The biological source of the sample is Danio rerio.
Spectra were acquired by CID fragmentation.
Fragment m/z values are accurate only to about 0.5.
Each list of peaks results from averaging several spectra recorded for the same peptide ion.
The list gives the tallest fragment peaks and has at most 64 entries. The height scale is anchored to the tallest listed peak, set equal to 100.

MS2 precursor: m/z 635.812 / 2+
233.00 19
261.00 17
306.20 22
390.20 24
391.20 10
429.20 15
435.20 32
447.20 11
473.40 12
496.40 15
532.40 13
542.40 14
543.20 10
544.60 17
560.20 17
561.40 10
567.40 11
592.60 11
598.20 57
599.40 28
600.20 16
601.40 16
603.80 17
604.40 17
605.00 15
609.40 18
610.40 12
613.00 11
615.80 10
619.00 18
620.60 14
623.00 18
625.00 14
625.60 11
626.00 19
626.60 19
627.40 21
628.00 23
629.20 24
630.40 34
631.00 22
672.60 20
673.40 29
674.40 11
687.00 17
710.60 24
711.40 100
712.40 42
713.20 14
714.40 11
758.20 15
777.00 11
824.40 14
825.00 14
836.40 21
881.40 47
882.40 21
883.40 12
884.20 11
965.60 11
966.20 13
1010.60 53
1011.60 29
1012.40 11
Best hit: M[+15.9949]IEGILYEMR (confident)
Modified residues: oxidation on M1
Elemental formula: C55H91N13O17S2
Bond coverage: 7 of 9
Fragment matches:
- 306.20: y2+
- 390.20: b3+
- 429.20: b4-H2O+
- 435.20: y3+
- 447.20: b4+
- 598.20: y4+
- 673.40: b6+
- 674.40: b6+ isotope
- 711.40: y5+
- 712.40: y5+ isotope
- 824.40: y6+
- 836.40: b7+
- 881.40: y7+
- 882.40: y7+ isotope
- 1010.60: y8+
- 1011.60: y8+ isotope